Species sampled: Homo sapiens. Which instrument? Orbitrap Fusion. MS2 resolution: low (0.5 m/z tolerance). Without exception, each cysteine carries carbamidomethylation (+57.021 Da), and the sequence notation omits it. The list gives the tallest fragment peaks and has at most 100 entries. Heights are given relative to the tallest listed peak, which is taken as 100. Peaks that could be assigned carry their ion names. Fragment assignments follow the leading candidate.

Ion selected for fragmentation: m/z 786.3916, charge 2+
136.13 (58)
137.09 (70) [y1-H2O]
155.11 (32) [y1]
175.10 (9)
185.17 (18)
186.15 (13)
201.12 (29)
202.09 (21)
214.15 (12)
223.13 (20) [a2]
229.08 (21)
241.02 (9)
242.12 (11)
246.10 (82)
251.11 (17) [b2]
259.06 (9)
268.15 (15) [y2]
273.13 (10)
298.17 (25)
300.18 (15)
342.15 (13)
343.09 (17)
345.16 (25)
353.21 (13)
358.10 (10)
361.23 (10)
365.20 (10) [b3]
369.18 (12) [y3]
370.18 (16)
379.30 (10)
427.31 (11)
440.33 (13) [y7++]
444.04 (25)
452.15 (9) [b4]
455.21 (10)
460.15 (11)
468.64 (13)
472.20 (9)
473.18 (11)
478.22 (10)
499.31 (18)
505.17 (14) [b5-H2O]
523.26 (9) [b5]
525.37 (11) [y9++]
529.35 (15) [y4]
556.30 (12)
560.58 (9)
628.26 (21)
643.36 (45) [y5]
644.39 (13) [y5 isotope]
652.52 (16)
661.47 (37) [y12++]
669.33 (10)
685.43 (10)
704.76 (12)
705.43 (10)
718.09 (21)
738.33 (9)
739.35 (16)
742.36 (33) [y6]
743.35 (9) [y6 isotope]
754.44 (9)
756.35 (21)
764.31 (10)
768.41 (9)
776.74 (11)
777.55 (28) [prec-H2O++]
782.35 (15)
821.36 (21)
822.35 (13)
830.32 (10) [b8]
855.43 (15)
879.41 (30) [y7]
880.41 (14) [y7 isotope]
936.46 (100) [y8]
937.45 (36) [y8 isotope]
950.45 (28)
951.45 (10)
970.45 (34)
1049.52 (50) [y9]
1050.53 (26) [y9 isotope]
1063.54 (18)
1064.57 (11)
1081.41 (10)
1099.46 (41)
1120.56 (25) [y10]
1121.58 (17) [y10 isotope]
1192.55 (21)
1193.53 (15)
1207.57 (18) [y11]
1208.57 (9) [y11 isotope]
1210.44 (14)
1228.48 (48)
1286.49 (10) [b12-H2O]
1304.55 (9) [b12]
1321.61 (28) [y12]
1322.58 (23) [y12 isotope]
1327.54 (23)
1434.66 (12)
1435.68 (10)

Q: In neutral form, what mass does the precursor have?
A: A neutral mass of 1570.769 Da follows from (m/z − 1.00728) × 2.

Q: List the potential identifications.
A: YSNSALGHVNCTIK[+8.0142], 99%

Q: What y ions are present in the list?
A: y1, y2, y3, y4, y5, y6, y7, y8, y9, y10, y11 and y12.

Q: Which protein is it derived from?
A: Reticulon-4 (RTN4, Q9NQC3), residues 1091 to 1104.